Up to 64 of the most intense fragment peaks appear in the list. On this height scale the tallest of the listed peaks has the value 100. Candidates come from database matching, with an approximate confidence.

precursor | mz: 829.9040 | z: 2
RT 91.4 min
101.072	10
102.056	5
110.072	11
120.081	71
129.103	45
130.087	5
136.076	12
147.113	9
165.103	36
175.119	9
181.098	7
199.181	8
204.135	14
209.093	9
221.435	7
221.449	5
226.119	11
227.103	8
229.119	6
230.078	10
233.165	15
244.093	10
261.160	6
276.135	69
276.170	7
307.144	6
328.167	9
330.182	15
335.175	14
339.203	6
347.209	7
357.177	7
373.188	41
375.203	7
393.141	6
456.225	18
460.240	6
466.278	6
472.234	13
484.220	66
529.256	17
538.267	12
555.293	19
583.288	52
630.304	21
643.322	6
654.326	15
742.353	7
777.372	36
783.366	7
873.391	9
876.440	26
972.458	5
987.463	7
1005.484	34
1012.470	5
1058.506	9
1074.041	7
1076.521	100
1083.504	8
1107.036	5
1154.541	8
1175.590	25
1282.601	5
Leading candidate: (pyro)-QPFQVAEVFTGHMGK (very high, 99%)
Mods: cyclisation to pyroglutamate on the N-terminus
Molecular formula: C76H111N19O21S
Theoretical neutral mass: 1657.7923 Da
Cleavages seen: 12 of 14
Taxon: Homo sapiens
Observed mass: 1657.793 Da
Order not fixed by the main ion series: Q1-P2, F3-Q4
Marked peaks: 1076.521 (y(10)), 120.081 (immonium F), 276.135 (FQ internal), 484.220 (b(4)), 583.288 (b(5)), 129.103 (y(1)-H2O), 373.188 (PFQ internal), 777.372 (y(7)), 1005.484 (y(9)), 876.440 (y(8)), 1175.590 (y(11)), 630.304 (y(6)), 555.293 (a(5)), 456.225 (a(4)), 529.256 (y(5)), 654.326 (b(6)), 204.135 (y(2)), 335.175 (y(3)), 472.234 (y(4)), 110.072 (immonium H), 101.072 (immonium Q), 209.093 (b(2)), 1058.506 (y(10)-H2O), 328.167 (a(3)), 147.113 (y(1)), 181.098 (a(2)), 783.366 (b(7)), 375.203 (FQV internal), 643.322 (y(12)-H2O 2+), 229.119 (EV internal), 130.087 (y(1)-NH3), 1012.470 (b(9)-NH3), 102.056 (immonium E)

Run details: Species: Homo sapiens. Peptides were fragmented with HCD.